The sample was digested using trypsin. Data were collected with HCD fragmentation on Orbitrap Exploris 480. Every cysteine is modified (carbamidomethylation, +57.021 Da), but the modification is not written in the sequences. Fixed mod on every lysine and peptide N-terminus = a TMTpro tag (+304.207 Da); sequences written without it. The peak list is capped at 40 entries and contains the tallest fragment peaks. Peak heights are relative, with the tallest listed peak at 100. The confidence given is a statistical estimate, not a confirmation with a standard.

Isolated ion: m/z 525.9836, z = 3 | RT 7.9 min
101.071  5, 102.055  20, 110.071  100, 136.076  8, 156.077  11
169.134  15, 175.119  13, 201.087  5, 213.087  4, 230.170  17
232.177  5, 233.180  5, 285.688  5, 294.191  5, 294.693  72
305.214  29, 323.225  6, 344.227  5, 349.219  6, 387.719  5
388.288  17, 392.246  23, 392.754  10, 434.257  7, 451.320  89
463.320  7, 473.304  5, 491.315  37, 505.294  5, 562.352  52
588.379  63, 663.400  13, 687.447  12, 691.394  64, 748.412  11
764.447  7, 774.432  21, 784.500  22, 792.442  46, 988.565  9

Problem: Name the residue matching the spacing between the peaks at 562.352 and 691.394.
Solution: The two peaks differ by 129.042; this matches glutamate (E), residue mass 129.043.

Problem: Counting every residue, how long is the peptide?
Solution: It has 9 residues.

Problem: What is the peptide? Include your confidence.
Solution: SVAETPVHK (very strong, 99%)

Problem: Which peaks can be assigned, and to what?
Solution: 102.055 imm(E); 110.071 imm(H); 201.087 internal AE; 294.693 y2++; 305.214 tag ion; 344.227 y3++; 392.246 b1; 392.754 y4++; 451.320 y1; 463.320 a2; 473.304 b2-H2O; 491.315 b2; 562.352 b3; 588.379 y2; 663.400 a4; 687.447 y3; 691.394 b4; 764.447 a5; 774.432 b5-H2O; 784.500 y4; 792.442 b5; 988.565 b7